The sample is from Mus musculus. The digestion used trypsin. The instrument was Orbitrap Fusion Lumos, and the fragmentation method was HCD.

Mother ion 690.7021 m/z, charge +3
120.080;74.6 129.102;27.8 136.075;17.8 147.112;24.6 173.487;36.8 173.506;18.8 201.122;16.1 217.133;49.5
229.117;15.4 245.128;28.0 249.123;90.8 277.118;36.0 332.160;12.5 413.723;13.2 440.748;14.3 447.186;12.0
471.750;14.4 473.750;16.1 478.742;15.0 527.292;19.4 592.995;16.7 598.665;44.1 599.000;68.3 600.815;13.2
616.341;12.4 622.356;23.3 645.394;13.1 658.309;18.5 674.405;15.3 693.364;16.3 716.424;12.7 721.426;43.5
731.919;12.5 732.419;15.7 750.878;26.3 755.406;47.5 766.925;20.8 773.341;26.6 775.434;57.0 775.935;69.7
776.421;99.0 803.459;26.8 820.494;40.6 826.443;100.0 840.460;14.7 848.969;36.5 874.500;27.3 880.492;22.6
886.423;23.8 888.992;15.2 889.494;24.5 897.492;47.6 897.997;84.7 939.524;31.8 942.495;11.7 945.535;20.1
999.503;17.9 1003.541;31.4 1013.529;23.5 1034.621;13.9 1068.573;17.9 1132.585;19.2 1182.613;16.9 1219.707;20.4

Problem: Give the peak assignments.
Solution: 120.08 Imm-F, 129.10 y1-H2O, 147.11 y1, 249.12 a2, 277.12 b2, 332.16 internal-PFS, 447.19 internal-PFSN(+0.98), 598.67 y16^3, 599.00 y16^3 isotope, 622.36 y5, 674.41 y12^2, 721.43 y6, 731.92 y13^2, 732.42 y13^2 isotope, 766.93 y14-NH3^2, 775.43 y14^2, 775.94 y14^2 isotope, 820.49 y7, 840.46 y15-NH3^2, 848.97 y15^2, 897.49 y16^2, 898.00 y16^2 isotope, 1034.62 y9, 1219.71 y11

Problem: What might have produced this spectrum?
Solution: FEPFSN(+0.98)KGQTLVVQFTVK 99%